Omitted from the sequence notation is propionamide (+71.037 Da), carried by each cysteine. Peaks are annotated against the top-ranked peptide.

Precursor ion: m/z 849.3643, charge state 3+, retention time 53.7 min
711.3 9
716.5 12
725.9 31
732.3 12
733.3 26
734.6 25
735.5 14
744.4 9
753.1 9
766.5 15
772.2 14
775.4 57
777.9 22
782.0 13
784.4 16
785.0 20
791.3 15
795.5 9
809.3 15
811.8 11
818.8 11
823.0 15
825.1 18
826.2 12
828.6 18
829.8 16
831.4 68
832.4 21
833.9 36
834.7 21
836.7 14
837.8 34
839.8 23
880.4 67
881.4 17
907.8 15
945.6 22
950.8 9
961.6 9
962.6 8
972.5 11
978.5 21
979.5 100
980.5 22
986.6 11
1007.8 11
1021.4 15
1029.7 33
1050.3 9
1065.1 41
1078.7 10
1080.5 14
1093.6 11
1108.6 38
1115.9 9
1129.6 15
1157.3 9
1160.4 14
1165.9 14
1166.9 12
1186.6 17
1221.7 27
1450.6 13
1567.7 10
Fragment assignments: 733.3 = y6+ | 880.4 = y7+ | 979.5 = y8+ | 972.5 = y17++ | 1080.5 = y19++ | 732.3 = b7+ | 831.4 = b8+ | 978.5 = b9+ | 1093.6 = b10+ | 1567.7 = b15+ | 784.4 = b15++ | 833.9 = b16++ | 1029.7 = b19++ | 1065.1 = b20++ | 1129.6 = b21++ | 1186.6 = b22++ | 1450.6 = b14-H2O+ | 725.9 = b14-H2O++ | 775.4 = b15-H2O++ | 825.1 = b16-H2O++ | 907.8 = b17++ or y16++ | 832.4 = b8+ isotope | 881.4 = y7+ isotope | 980.5 = y8+ isotope
Likeliest peptide: GSEITDEVM[Oxidation]DSSNSVVFDEAENR 0.99
Mods: oxidation on M9
Calculated mass: 2545.0762 Da
Precursor error: -2.0 ppm
Cleavages seen: 13 of 22
Measured neutral mass: 2545.071 Da

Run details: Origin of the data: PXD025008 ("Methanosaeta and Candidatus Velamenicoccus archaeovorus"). Recorded for this sample: run type: fraction series; organism: Methanosaeta and Candidatus Velamenicoccus archaeovorus (enrichment culture); material: cells; medium: methanogenic medium with limonene as carbon source; extract: 10 000 S pellet (10kS cells); fraction: gel slice 02. The digestion used trypsin. The measurements used LTQ Orbitrap Velos as the mass spectrometer and CID for fragmentation. Fragment masses are of low resolution, good to about 0.5 m/z.